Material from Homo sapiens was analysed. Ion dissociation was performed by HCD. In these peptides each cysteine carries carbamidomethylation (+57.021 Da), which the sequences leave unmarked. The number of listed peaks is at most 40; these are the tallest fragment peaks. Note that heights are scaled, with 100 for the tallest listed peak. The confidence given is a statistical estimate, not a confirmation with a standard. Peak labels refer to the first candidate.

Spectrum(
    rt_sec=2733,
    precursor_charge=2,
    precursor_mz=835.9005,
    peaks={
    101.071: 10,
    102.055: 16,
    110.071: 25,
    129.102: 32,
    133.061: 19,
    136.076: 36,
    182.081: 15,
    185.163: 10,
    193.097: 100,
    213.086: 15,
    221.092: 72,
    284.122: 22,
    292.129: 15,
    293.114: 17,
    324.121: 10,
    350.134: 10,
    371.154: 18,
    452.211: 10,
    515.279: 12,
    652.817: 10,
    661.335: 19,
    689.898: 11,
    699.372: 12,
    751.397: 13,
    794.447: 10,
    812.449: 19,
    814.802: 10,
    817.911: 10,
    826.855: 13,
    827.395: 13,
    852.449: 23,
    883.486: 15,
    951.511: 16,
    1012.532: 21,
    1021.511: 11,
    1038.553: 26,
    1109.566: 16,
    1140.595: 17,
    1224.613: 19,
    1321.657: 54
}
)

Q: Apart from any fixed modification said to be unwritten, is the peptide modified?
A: None.

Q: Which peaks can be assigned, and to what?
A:
101.071  imm. Q
102.055  imm. E
136.076  imm. Y
182.081  y1
193.097  a2
213.086  internal PD
221.092  b2
284.122  internal PDA
292.129  y2-H2O
293.114  y2-NH3
350.134  b3
371.154  internal PDAS
652.817  y12-NH3^2
661.335  y12^2
751.397  y6
827.395  precursor-NH3^2
852.449  y7
951.511  y8
1021.511  y9-NH3
1038.553  y9
1109.566  y10
1224.613  y11
1321.657  y12

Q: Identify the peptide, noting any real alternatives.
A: GYEPDASVTKLAEQY
Match confidence: confident, 99%
Also possible: none

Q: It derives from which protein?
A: Ornithine transcarbamylase, mitochondrial (OTC, P00480), residues 222 to 236.

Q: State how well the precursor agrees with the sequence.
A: Theory gives m/z 835.8990; the error is then +1.7 ppm.